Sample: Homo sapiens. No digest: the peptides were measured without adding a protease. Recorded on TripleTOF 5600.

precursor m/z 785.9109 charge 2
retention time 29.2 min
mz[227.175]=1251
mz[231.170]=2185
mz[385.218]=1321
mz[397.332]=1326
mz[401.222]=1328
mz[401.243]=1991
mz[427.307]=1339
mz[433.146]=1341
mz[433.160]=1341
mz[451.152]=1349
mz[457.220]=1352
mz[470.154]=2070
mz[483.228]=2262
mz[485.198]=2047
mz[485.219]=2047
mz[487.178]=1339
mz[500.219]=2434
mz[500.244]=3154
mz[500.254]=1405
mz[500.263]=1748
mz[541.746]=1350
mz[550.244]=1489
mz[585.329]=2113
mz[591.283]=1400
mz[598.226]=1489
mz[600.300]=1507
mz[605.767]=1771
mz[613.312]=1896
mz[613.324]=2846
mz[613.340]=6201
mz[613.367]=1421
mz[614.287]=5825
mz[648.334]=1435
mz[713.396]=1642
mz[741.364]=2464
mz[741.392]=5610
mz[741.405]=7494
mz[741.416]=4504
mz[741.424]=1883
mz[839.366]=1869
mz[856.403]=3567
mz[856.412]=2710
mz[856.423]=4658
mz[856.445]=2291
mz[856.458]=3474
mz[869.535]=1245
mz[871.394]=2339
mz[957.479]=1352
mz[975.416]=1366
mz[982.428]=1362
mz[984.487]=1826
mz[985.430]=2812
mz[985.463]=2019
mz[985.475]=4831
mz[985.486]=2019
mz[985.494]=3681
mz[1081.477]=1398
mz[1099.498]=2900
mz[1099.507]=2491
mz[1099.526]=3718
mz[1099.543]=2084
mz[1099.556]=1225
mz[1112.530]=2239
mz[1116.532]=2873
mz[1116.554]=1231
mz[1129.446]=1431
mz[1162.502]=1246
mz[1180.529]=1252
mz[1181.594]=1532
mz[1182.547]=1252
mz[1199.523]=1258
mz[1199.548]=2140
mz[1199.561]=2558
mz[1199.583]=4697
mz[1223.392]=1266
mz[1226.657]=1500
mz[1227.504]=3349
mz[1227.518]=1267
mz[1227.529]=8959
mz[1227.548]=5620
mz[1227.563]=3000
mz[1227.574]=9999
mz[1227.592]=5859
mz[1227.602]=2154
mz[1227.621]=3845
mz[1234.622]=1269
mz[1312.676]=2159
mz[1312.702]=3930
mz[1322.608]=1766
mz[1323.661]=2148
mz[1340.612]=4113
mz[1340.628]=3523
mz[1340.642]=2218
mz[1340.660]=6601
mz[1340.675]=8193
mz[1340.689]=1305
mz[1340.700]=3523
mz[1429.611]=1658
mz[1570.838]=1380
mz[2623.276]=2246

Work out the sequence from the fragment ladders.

The uncharged mass of the precursor at m/z 785.9109 (2+) is 1569.807 Da.

Series: b; read from: N-terminus; start: a proton (1.007):
b(n) 385.218: +384.211 = a gap that this step does not resolve
b(n) 500.244: +115.026 = D
b(n) 613.324: +113.080 = L/I
b(n) 741.392: +128.068 = Q
b(n) 856.412: +115.020 = D
b(n) 985.463: +129.051 = E
b(n) 1099.498: +114.035 = N
b(n) 1227.563: +128.065 = Q
b(n) 1340.642: +113.079 = L/I
Gap between the last b ion and the whole peptide (MH+, less water): 212.16 = perhaps L/I + V (order unknown)

Reading, N- to C-terminus: [384.211]DLQDENQL[212.16] (unresolved stretches are given as masses). I and L are not distinguished.

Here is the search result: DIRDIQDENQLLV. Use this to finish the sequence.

DIR weighs 384.212, for the gap of 384.211.
LV weighs 212.152, for the gap of 212.16.
Whole peptide: calculated 1569.800 Da, measured 1569.807.

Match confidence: 99%
Peak assignments: y2 = 231.170, b3 = 385.218, b4-NH3 = 483.228, b4 = 500.244, b9-NH3²⁺ = 541.746, b9²⁺ = 550.244, a5 = 585.329, b10-NH3²⁺ = 605.767, b5 = 613.324, b10²⁺ = 614.287, a6 = 713.396, b6 = 741.392, b7 = 856.412, b8 = 985.463, b9-H2O = 1081.477, b9 = 1099.498, a10 = 1199.561, b10 = 1227.563, b11-H2O = 1322.608, b11 = 1340.642